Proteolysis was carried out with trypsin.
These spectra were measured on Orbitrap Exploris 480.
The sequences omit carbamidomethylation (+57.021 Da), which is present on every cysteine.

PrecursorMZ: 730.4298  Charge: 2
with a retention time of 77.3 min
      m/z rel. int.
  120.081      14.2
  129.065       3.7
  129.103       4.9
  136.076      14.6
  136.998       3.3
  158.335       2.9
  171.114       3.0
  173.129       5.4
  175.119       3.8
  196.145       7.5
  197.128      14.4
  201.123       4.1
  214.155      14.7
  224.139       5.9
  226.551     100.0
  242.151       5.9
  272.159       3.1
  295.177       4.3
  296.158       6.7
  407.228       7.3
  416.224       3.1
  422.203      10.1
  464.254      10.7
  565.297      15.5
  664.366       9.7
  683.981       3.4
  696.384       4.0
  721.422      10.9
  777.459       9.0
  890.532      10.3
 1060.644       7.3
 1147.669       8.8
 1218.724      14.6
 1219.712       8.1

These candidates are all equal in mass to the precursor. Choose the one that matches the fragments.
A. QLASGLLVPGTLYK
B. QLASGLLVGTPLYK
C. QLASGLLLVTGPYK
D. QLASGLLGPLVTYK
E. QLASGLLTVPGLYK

Candidate C.

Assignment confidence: 0.99
Explained peaks: 129.103 = y1-H2O, 136.076 = imm Y, 171.114 = int(GL), 173.129 = int(VT-CO), 201.123 = int(VT), 214.155 = a2, 224.139 = b2-H2O, 242.151 = b2, 272.159 = int(LAS), 295.177 = b3-H2O, 296.158 = b3-NH3, 407.228 = y3, 464.254 = y4, 565.297 = y5, 664.366 = y6, 721.422 = p-H2O++, 777.459 = y7, 890.532 = y8, 1060.644 = y10, 1147.669 = y11, 1218.724 = y12